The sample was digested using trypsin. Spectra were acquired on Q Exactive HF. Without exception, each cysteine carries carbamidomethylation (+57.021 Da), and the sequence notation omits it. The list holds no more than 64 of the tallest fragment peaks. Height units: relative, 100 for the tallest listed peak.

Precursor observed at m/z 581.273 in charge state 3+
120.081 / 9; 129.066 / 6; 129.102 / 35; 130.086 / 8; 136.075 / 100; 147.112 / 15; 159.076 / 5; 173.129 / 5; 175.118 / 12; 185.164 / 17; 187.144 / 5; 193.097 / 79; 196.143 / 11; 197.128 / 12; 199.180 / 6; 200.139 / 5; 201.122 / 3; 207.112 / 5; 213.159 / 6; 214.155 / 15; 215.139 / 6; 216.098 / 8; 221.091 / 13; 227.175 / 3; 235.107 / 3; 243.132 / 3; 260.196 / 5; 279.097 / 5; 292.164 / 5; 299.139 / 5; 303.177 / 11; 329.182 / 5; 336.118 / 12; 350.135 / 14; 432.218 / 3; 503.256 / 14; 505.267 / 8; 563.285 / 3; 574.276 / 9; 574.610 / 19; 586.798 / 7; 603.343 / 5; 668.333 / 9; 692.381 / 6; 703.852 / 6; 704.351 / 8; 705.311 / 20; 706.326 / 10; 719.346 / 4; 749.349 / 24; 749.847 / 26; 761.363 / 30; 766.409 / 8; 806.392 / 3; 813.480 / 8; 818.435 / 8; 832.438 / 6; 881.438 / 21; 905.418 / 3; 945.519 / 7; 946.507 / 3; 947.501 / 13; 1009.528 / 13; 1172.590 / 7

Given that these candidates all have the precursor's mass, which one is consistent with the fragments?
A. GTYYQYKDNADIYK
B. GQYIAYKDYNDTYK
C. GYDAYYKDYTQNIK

Best fit: C
A count of matched b and y ions gives 2 for A, 1 for B and 14 for C.

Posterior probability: 99%
Assignments: 136.075 is immonium Y; 193.097 is a2; 129.102 is y1-H2O; 761.363 is y12²⁺; 881.438 is y7; 147.112 is y1; 350.135 is YDA internal; 221.091 is b2; 1009.528 is y8; 336.118 is b3; 668.333 is y10²⁺; 704.351 is y11²⁺ 13C; 505.267 is y8²⁺; 766.409 is y6; 130.086 is y1-NH3; 586.798 is y9²⁺; 1172.590 is y9; 703.852 is y11²⁺; 260.196 is y2; 603.343 is y5; 207.112 is AY-CO internal; 292.164 is YK internal; 279.097 is YD internal; 432.218 is y7-H2O²⁺; 235.107 is AY internal